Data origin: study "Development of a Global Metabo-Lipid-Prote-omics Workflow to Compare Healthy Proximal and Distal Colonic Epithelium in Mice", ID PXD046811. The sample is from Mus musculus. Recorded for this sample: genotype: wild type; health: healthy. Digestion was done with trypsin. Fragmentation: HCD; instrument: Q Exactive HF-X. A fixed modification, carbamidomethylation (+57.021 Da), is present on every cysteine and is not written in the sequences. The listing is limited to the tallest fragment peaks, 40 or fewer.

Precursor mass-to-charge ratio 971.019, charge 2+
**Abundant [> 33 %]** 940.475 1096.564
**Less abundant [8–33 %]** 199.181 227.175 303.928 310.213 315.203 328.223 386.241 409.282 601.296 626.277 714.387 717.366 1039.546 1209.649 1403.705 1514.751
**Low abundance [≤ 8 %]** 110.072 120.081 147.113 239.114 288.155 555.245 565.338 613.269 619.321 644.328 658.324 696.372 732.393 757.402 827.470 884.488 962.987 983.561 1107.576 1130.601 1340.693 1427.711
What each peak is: 147.113 (y1), 315.203 (y3), 386.241 (y4), 644.328 (y6), 940.475 (y9), 1039.546 (y10), 1096.564 (y11), 1209.649 (y12), 1340.693 (y13), 1427.711 (y14), 1514.751 (y15), 227.175 (b2), 328.223 (b3), 732.393 (b7), 310.213 (b3-H2O), 409.282 (b4-H2O), 714.387 (b7-H2O), 827.470 (b8-H2O), 884.488 (b9-H2O), 983.561 (b10-H2O), 199.181 (a2), 288.155 (TVS internal), 555.245 (PAQEE internal), 626.277 (PAQEEA internal)
Likeliest peptide: IITVSSMLGVPAQEEAPAK
P(correct): 0.99
Modifications: none | Elemental formula: C85H145N21O28S | Calculated mass: 1940.0289 Da | Explained intensity: 78% | Backbone bonds with an ion: 13 of 18 | From protein: Thiamine-triphosphatase (Thtpa, Q8JZL3) | Protein's organism: Mus musculus | Order not fixed by the main ion series: P11-Q13, P17-A18